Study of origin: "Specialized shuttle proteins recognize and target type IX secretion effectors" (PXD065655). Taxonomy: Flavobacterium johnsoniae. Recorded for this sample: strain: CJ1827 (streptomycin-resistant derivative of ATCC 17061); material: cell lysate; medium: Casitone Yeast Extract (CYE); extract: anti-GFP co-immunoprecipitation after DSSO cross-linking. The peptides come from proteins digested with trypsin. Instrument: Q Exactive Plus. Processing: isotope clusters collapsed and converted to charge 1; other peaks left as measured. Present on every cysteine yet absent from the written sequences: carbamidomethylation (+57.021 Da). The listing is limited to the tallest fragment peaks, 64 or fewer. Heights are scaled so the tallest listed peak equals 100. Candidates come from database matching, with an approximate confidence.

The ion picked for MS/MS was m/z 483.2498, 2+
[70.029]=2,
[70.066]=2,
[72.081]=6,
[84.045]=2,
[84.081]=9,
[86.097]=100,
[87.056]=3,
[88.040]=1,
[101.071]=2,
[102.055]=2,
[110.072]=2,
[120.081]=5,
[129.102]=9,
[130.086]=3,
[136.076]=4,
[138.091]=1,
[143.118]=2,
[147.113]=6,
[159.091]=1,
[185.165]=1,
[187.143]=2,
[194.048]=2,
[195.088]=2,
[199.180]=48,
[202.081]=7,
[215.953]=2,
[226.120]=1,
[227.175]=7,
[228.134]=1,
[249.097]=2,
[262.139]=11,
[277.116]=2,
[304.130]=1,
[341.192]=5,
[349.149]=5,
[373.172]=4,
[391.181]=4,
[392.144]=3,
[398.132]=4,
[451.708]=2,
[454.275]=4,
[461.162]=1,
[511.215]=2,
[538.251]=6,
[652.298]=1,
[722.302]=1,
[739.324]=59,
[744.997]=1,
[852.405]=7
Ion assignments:
84.045: imm(E-H2O)
84.081: imm(K-NH3)
86.097: imm(L/I)
87.056: imm(N)
88.040: imm(D)
102.055: imm(E)
120.081: imm(F)
129.102: y1-H2O
130.086: y1-NH3
147.113: y1
199.180: a2
202.081: internal-SN
227.175: b2
262.139: y2
277.116: internal-FE
349.149: internal-SNF
373.172: y3-H2O
391.181: y3
392.144: internal-FED
538.251: y4
652.298: y5
722.302: y6-NH3
739.324: y6
852.405: y7
Proposed sequence: LISNFEDK 0.99
Modifications: none | Chemical formula: C43H68N10O15 | Cleavages seen: 7 of 7